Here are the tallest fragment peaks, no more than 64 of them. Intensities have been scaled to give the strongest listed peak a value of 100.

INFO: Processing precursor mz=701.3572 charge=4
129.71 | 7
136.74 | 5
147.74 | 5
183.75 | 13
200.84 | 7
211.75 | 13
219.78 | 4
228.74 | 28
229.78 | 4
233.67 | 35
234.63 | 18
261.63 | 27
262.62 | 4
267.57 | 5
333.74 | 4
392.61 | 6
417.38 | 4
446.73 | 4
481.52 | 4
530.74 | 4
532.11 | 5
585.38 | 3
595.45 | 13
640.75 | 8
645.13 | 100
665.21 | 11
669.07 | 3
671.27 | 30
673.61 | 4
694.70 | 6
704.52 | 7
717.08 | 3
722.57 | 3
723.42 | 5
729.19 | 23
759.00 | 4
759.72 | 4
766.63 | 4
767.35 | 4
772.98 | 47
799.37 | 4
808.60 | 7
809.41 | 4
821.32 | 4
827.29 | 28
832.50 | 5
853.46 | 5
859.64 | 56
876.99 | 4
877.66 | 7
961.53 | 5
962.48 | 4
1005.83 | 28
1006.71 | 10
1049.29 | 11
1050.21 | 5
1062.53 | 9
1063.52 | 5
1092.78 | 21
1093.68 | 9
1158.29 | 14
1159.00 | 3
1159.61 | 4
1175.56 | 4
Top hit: INPYMSSPC(cam)HVEVILTEKEELVSK (confidence 99%)
Calculated mass: 2801.3980 Da
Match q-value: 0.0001
From protein: Large ribosomal subunit protein uL22 (RpL17, Q9W3W8)
Residues: 136-159
Observed mass: 2801.400 Da
Residues the ladder does not order: I1-Y4, P8-C9, E12-V13, E19-K24
Assignments: 645.13 y_11(2+), 704.52 y_6, 729.19 y_19(3+), 759.00 y_13(2+), 808.60 y_14(2+), 832.50 y_7, 876.99 y_15(2+), 961.53 y_8, 962.48 y_8 iso1, 1005.83 y_17(2+), 1049.29 y_18(2+), 1062.53 y_9, 1063.52 y_9 iso1, 1092.78 y_19(2+), 1158.29 y_20(2+), 1175.56 y_10

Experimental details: The study covers Drosophila melanogaster and Homo sapiens. Sample conditions: strain: S2. Protease for the digest: trypsin. Spectra were acquired on Orbitrap Fusion. Fragment m/z values are accurate only to about 0.5.